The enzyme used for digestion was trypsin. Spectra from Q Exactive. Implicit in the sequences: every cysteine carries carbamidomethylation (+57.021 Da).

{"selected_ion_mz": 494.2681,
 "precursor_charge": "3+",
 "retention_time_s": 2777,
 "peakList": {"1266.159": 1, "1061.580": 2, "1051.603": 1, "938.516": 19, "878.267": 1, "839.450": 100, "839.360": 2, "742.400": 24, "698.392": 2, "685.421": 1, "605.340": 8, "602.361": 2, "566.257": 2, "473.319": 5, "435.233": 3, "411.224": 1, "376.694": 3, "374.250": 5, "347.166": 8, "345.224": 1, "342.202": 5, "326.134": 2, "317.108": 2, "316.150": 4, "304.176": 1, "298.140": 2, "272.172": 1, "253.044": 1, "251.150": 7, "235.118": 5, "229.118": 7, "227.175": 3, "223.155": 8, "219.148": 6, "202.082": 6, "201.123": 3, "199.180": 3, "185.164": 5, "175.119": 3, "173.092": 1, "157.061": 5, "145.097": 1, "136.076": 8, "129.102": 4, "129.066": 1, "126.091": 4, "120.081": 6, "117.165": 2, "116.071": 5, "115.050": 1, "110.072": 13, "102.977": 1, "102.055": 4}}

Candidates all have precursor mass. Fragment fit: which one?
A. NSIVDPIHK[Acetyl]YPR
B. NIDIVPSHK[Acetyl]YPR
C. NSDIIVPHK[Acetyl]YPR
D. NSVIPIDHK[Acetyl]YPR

Answer: C
Tally of matched b and y ions: 6 for A, 5 for B, 10 for C and 6 for D.

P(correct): 0.99
Peaks accounted for: 110.07 -> immonium H | 126.09 -> immonium K(ac)-NH3 | 136.08 -> immonium Y | 175.12 -> y1 | 199.18 -> int(II-CO) | 201.12 -> int(DI-CO) | 202.08 -> b2 | 227.18 -> int(II) | 229.12 -> int(DI) | 235.12 -> int(PH) | 272.17 -> y2 | 298.14 -> int(SDI-H2O) | 316.15 -> int(SDI) | 317.11 -> b3 | 342.20 -> int(DII) | 435.23 -> y3 | 605.34 -> y4 | 742.40 -> y5 | 839.45 -> y6 | 938.52 -> y7 | 1051.60 -> y8